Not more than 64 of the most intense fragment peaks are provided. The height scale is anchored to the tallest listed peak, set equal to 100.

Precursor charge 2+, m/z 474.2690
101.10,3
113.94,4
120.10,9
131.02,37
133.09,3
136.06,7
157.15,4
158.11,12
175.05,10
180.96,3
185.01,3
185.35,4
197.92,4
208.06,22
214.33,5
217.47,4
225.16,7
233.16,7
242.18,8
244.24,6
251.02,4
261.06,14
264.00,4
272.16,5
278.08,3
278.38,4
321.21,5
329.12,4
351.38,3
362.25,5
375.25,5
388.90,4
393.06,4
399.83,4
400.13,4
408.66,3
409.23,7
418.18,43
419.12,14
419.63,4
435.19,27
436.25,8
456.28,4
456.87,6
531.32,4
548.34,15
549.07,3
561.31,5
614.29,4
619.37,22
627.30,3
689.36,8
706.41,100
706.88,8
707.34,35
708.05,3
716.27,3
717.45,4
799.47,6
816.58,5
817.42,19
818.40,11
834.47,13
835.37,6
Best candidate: IQSALPYR [high, 99%]
Monoisotopic mass: 946.5236 Da
Matched intensity: 53%
From protein: Uncharacterized protein (CHLRE_09g389150v5, A0A2K3DDM6)
Taxon: Chlamydomonas reinhardtii
Measured neutral mass: 946.523 Da
Stretches of unproven order: P6-Y7
Peaks accounted for:
101.10,3 <?>
113.94,4 <?>
120.10,9 <?>
131.02,37 <?>
133.09,3 <?>
136.06,7 <immonium Y>
157.15,4 <y1-H2O+>
158.11,12 <y1-NH3+>
175.05,10 <y1+>
180.96,3 <?>
185.01,3 <?>
185.35,4 <?>
197.92,4 <?>
208.06,22 <?>
214.33,5 <?>
217.47,4 <?>
225.16,7 <b2-NH3+>
233.16,7 <?>
242.18,8 <b2+>
244.24,6 <?>
251.02,4 <?>
261.06,14 <?>
264.00,4 <?>
272.16,5 <?>
278.08,3 <?>
278.38,4 <?>
321.21,5 <y2-NH3+>
329.12,4 <b3+>
351.38,3 <?>
362.25,5 <?>
375.25,5 <?>
388.90,4 <?>
393.06,4 <?>
399.83,4 <?>
400.13,4 <?>
408.66,3 <?>
409.23,7 <?>
418.18,43 <y3-NH3+ or y7++>
419.12,14 <?>
419.63,4 <?>
435.19,27 <y3+>
436.25,8 <y3+ isotope>
456.28,4 <?>
456.87,6 <?>
531.32,4 <y4-NH3+>
548.34,15 <y4+>
549.07,3 <?>
561.31,5 <?>
614.29,4 <?>
619.37,22 <y5+>
627.30,3 <?>
689.36,8 <y6-NH3+>
706.41,100 <y6+>
706.88,8 <?>
707.34,35 <?>
708.05,3 <?>
716.27,3 <?>
717.45,4 <?>
799.47,6 <?>
816.58,5 <?>
817.42,19 <y7-NH3+>
818.40,11 <y7-NH3+ isotope>
834.47,13 <y7+>
835.37,6 <y7+ isotope>

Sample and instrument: Sample from Chlamydomonas reinhardtii. Recorded for this sample: material: cells; genotype: expressing Venus-3xFLAG-tagged chloroplast protein; treatment: anti-FLAG affinity purification; medium: TP medium, air bubbling, 150 umol photons m-2 s-1 light; extract: FLAG pull-down eluate, in-gel tryptic digest. The protein sample was treated with trypsin for digestion. The mass spectrometer was Orbitrap Fusion Lumos. Low-resolution MS/MS; allow 0.5 m/z on fragment masses.